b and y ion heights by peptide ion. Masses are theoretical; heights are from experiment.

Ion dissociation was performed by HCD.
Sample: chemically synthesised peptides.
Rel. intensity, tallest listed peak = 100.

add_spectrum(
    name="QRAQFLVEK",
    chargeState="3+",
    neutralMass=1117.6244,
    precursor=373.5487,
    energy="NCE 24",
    msms={147.113: (100, "y1"), 242.635: (10, "b4^2"), 244.658: (10, "y4^2"), 276.155: (45, "y2"), 356.204: (15, "b3"), 375.224: (90, "y3"), 484.263: (45, "b4"), 486.767: (10, "b8^2"), 488.308: (60, "y4"), 495.790: (25, "y8^2"), 631.331: (35, "b5"), 635.376: (30, "y5")}
)

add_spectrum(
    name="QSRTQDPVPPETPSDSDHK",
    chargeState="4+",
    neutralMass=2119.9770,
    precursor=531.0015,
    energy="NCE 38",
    msms={147.113: (10, "y1"), 284.172: (43, "y2"), 358.670: (15, "b6^2"), 393.175: (14, "y7^2"), 399.199: (6, "y3"), 403.851: (4, "y11^3"), 407.196: (31, "b7^2"), 456.730: (16, "b8^2"), 473.247: (11, "b4"), 486.231: (17, "y4"), 505.257: (5, "b9^2"), 556.746: (8, "y10^2"), 601.258: (9, "y5"), 605.273: (30, "y11^2"), 688.290: (19, "y6"), 716.332: (100, "b6"), 785.342: (47, "y7"), 813.385: (16, "b7"), 886.390: (10, "y8"), 912.453: (43, "b8"), 1015.433: (5, "y9"), 1112.485: (7, "y10")}
)

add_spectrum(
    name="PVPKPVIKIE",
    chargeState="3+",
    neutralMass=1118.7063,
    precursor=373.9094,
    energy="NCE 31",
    msms={148.060: (35, "y1"), 197.128: (100, "b2"), 211.642: (6, "b4^2"), 260.168: (3, "b5^2"), 261.145: (16, "y2"), 294.181: (2, "b3"), 309.702: (1, "b6^2"), 349.726: (16, "y6^2"), 389.239: (24, "y3"), 413.773: (5, "y7^2"), 422.276: (7, "b4"), 462.300: (8, "y8^2"), 502.324: (11, "y4"), 511.834: (4, "y9^2"), 601.392: (3, "y5"), 698.445: (29, "y6"), 826.540: (2, "y7")}
)

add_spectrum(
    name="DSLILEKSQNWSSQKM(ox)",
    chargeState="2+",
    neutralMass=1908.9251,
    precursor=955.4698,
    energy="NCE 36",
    msms={166.053: (9, "y1"), 203.066: (20, "b2"), 294.148: (50, "y2"), 316.150: (100, "b3"), 422.207: (6, "y3"), 429.234: (64, "b4"), 509.239: (15, "y4"), 542.318: (12, "b5"), 596.271: (18, "y5"), 620.293: (5, "y10^2"), 671.361: (8, "b6"), 684.814: (3, "y11^2"), 701.354: (3, "b12^2"), 741.356: (5, "y12^2"), 782.350: (9, "y6"), 797.898: (2, "y13^2"), 886.488: (9, "b8"), 896.393: (6, "y7"), 897.956: (3, "y15^2"), 1014.547: (3, "b9"), 1024.452: (3, "y8"), 1111.484: (9, "y9"), 1128.589: (5, "b10"), 1239.579: (6, "y10"), 1368.621: (3, "y11")}
)

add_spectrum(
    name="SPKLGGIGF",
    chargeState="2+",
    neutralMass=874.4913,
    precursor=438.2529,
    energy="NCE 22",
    msms={166.086: (60, "y1"), 185.092: (6, "b2"), 223.108: (97, "y2"), 336.192: (3, "y3"), 355.713: (6, "b8^2"), 394.737: (23, "y8^2"), 426.271: (4, "b4"), 450.235: (2, "y5"), 483.293: (3, "b5"), 540.314: (13, "b6"), 563.319: (3, "y6"), 653.398: (100, "b7"), 691.414: (15, "y7"), 710.420: (65, "b8"), 788.466: (3, "y8")}
)

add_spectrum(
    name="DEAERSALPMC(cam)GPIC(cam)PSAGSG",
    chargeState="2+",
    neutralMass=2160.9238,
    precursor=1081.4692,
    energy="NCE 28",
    msms={245.077: (1, "b2"), 291.130: (1, "y4"), 378.162: (1, "y5"), 475.215: (45, "y6"), 601.258: (3, "b5"), 635.245: (22, "y7"), 688.290: (2, "b6"), 759.327: (11, "b7"), 845.382: (8, "y9"), 872.411: (100, "b8"), 902.404: (9, "y10"), 936.408: (2, "b17^2"), 969.464: (2, "b9"), 971.926: (2, "b18^2"), 1000.437: (4, "b19^2"), 1043.953: (2, "b20^2"), 1062.434: (4, "y11"), 1100.504: (9, "b10"), 1260.535: (9, "b11"), 1290.528: (27, "y13"), 1317.556: (5, "b12"), 1403.612: (2, "y14"), 1527.693: (4, "b14")}
)

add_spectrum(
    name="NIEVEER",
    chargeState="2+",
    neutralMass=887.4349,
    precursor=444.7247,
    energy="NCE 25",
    msms={175.119: (3, "y1"), 228.134: (19, "b2"), 304.162: (7, "y2"), 357.177: (5, "b3"), 387.703: (3, "y6^2"), 433.204: (9, "y3"), 532.273: (23, "y4"), 661.315: (100, "y5"), 774.399: (2, "y6")}
)

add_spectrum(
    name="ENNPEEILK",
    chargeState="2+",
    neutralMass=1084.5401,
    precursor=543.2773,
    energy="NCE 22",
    msms={147.113: (34, "y1"), 244.093: (28, "b2"), 260.197: (23, "y2"), 358.136: (16, "b3"), 364.713: (31, "y6^2"), 373.281: (13, "y3"), 421.735: (23, "y7^2"), 478.756: (4, "y8^2"), 502.324: (14, "y4"), 631.366: (10, "y5"), 728.419: (100, "y6"), 826.358: (1, "b7"), 842.462: (25, "y7"), 939.442: (2, "b8")}
)

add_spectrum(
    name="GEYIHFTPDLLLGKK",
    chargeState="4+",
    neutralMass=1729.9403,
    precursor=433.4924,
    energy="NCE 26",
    msms={147.113: (7, "y1"), 187.071: (41, "b2"), 223.160: (11, "y4^2"), 275.208: (4, "y2"), 279.702: (12, "y5^2"), 295.192: (4, "y8^3"), 332.229: (44, "y3"), 336.244: (14, "y6^2"), 350.135: (3, "b3"), 423.584: (25, "y11^3"), 442.284: (42, "y8^2"), 445.313: (100, "y4"), 461.278: (18, "y12^3"), 492.808: (6, "y9^2"), 515.633: (95, "y13^3"), 530.740: (6, "b9^2"), 558.397: (35, "y5"), 558.647: (3, "y14^3"), 566.342: (10, "y10^2"), 587.282: (5, "b10^2"), 600.278: (2, "b5"), 634.872: (40, "y11^2"), 671.481: (10, "y6"), 691.414: (3, "y12^2"), 747.346: (2, "b6"), 786.508: (6, "y7"), 848.394: (11, "b7"), 883.561: (10, "y8"), 984.609: (3, "y9"), 1060.473: (16, "b9"), 1173.557: (4, "b10")}
)

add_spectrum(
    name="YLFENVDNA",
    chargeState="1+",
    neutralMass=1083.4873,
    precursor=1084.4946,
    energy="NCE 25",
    msms={204.098: (3, "y2"), 277.155: (23, "b2"), 319.125: (11, "y3"), 418.193: (6, "y4"), 424.223: (20, "b3"), 532.236: (32, "y5"), 553.266: (28, "b4"), 661.279: (17, "y6"), 667.309: (47, "b5"), 766.377: (100, "b6"), 808.347: (30, "y7"), 881.404: (50, "b7"), 921.431: (5, "y8"), 995.447: (24, "b8")}
)

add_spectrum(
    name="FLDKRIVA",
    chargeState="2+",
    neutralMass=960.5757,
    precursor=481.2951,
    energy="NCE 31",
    msms={189.123: (5, "y2"), 261.160: (12, "b2"), 293.705: (5, "y5^2"), 330.695: (5, "b5^2"), 351.219: (9, "y6^2"), 376.187: (4, "b3"), 387.237: (4, "b6^2"), 407.761: (26, "y7^2"), 436.771: (7, "b7^2"), 458.309: (8, "y4"), 586.404: (45, "y5"), 660.383: (3, "b5"), 701.430: (100, "y6"), 773.467: (3, "b6"), 814.515: (23, "y7")}
)